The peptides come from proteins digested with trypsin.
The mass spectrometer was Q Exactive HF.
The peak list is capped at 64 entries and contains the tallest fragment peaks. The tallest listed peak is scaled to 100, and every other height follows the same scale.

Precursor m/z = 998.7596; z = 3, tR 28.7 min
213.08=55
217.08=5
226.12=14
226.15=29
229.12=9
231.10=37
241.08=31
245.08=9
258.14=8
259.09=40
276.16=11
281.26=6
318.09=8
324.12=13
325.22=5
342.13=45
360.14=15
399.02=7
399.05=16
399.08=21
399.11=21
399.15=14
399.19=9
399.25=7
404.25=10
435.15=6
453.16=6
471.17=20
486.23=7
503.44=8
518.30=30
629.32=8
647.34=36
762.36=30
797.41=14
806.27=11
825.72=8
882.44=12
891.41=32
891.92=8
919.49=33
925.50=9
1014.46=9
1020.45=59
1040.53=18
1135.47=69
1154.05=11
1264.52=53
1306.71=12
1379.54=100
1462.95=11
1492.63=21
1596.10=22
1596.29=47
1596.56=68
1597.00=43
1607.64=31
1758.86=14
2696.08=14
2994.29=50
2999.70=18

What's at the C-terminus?
K = lysine.

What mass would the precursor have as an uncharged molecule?
Take the m/z, subtract 1.00728, multiply what remains by 3, and you get 2993.257 Da.

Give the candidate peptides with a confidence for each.
ETEESDDKPKVEDLDEDEEDENKEK, very high, 99%

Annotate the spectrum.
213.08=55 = b2-H2O
217.08=5 = ES internal
226.12=14 = ?
226.15=29 = KP internal
229.12=9 = VE internal
231.10=37 = b2
241.08=31 = EE-H2O internal
245.08=9 = ED internal
258.14=8 = y2-H2O
259.09=40 = EE internal
276.16=11 = y2
281.26=6 = ?
318.09=8 = SDD internal
324.12=13 = ?
325.22=5 = PKV internal
342.13=45 = b3-H2O
360.14=15 = b3
399.02=7 = ?
399.05=16 = ?
399.08=21 = ?
399.11=21 = ?
399.15=14 = ?
399.19=9 = ?
399.25=7 = ?
404.25=10 = y3
435.15=6 = ?
453.16=6 = ?
471.17=20 = b4-H2O
486.23=7 = ?
503.44=8 = ?
518.30=30 = y4
629.32=8 = y5-H2O
647.34=36 = y5
762.36=30 = y6
797.41=14 = ?
806.27=11 = b7
825.72=8 = ?
882.44=12 = ?
891.41=32 = y7
891.92=8 = ?
919.49=33 = ?
925.50=9 = ?
1014.46=9 = ?
1020.45=59 = y8
1040.53=18 = ?
1135.47=69 = y9
1154.05=11 = ?
1264.52=53 = y10
1306.71=12 = ?
1379.54=100 = y11
1462.95=11 = ?
1492.63=21 = y12
1596.10=22 = ?
1596.29=47 = ?
1596.56=68 = ?
1597.00=43 = ?
1607.64=31 = y13
1758.86=14 = ?
2696.08=14 = ?
2994.29=50 = p
2999.70=18 = ?

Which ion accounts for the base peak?
m/z 1379.54 is identified as y11, representing the last 11 residues (DEDEEDENKEK), charge 1+.

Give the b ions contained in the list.
b2, b3 and b7.